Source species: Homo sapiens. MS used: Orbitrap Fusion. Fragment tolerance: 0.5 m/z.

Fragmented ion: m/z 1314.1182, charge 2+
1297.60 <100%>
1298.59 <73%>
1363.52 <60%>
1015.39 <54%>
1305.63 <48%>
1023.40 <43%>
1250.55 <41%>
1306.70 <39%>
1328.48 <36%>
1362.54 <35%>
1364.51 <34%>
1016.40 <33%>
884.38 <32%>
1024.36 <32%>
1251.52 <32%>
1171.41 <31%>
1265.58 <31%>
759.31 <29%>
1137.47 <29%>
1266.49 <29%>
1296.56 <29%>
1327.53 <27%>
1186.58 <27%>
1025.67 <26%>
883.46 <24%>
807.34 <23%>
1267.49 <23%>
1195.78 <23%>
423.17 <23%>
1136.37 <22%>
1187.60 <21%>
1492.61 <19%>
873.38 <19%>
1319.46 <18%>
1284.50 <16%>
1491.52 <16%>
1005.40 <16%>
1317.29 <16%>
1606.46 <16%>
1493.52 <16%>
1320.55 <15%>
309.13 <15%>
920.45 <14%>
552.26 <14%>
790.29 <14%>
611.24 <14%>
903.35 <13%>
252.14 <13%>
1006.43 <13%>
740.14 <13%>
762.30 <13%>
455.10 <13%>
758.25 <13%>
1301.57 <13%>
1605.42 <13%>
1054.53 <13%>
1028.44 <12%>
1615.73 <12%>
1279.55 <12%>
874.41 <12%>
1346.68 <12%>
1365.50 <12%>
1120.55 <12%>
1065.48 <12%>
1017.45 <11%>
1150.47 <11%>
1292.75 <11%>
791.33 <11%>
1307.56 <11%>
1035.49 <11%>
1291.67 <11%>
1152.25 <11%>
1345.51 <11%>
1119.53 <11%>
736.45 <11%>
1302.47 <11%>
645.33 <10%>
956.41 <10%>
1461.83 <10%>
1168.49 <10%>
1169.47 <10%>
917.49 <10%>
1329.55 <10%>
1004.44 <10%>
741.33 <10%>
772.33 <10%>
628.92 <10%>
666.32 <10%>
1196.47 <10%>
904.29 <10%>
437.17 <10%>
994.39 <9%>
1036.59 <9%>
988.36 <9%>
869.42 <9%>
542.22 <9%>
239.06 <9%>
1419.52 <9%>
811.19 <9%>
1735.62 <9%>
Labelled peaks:
* 252.14 = y2
* 309.13 = y3
* 423.17 = y4
* 552.26 = y5
* 736.45 = y7
* 994.39 = y9
* 1065.48 = y10
* 1362.54 = y13
* 239.06 = b2
* 455.10 = b4
* 542.22 = b5
* 758.25 = b7
* 1023.40 = b9
* 437.17 = b4-H2O
* 611.24 = b6-H2O
* 1005.40 = b9-H2O
* 1615.73 = b15-H2O
* 1119.53 = y11-NH3 or b10-NH3
* 1136.37 = b10 or y11
* 1265.58 = y12 or b11
* 1345.51 = b12-NH3 or y13-NH3
* 1491.52 = y14 or b13
* 1024.36 = b9 iso1
Interpretation: THTDSSEK[+8.0142]ELEPEAAEEALENGPK[+8.0142] (confidence 98%)
Formula: C96[13C]12H171N25[15N]4O46
Monoisotopic mass: 2626.2217 Da
Precursor mass error: +0.1 ppm
Source protein: Golgi resident protein GCP60 (ACBD3, Q9H3P7)
Protein's organism: Homo sapiens
Order not shown by the fragments: T1-H2, T3-D4, S6-E7, K8-E9, L10-E11, P12-A14, A18-L19, P23-K24